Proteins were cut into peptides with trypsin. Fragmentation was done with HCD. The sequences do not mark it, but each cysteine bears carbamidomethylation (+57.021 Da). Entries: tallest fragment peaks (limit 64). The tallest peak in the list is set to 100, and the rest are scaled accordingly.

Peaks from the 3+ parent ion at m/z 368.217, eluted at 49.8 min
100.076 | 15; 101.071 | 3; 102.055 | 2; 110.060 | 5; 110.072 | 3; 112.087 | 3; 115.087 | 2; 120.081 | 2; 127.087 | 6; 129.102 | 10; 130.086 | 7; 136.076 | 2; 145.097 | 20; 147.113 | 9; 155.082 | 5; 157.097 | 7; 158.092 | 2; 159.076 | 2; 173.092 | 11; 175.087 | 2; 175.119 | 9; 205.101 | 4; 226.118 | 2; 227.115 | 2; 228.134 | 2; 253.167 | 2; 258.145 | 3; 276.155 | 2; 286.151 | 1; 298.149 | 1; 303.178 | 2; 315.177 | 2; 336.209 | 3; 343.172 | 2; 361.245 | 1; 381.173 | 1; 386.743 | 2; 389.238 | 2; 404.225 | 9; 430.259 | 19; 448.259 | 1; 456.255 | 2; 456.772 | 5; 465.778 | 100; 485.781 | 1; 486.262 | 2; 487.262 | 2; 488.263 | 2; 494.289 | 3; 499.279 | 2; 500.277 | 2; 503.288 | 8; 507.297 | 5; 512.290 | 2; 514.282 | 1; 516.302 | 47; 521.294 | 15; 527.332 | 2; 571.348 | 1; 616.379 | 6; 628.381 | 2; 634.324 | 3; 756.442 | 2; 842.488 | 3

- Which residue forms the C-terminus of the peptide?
  R = arginine.

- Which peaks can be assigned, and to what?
  175.119 = y1; 303.178 = y2; 404.225 = y3; 616.379 = y5; 386.743 = y6++; 430.259 = y7++; 465.778 = y8++; 516.302 = y9++; 173.092 = b2; 487.262 = b5; 158.092 = y1-NH3; 286.151 = y2-NH3; 842.488 = y7-NH3; 456.772 = y8-H2O++; 507.297 = y9-H2O++; 155.082 = b2-H2O; 226.118 = b3-H2O; 456.255 = b9-NH3++; 145.097 = a2; 159.076 = int AS; 315.177 = int ASR; 101.071 = Q immonium; 112.087 = R-NH3 immonium

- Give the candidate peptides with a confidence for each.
  ATASRLVTQR (confidence 99%)

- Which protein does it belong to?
  Enoyl-CoA delta isomerase 1, mitochondrial (ECI1, P42126), residues 261 to 270.

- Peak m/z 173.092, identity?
  m/z 173.092 is identified as b2, representing the first 2 residues (AT), charge 1+.

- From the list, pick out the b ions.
  b2 and b5.

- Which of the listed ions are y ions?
  y1, y2, y3, y5, y6, y7, y8 and y9.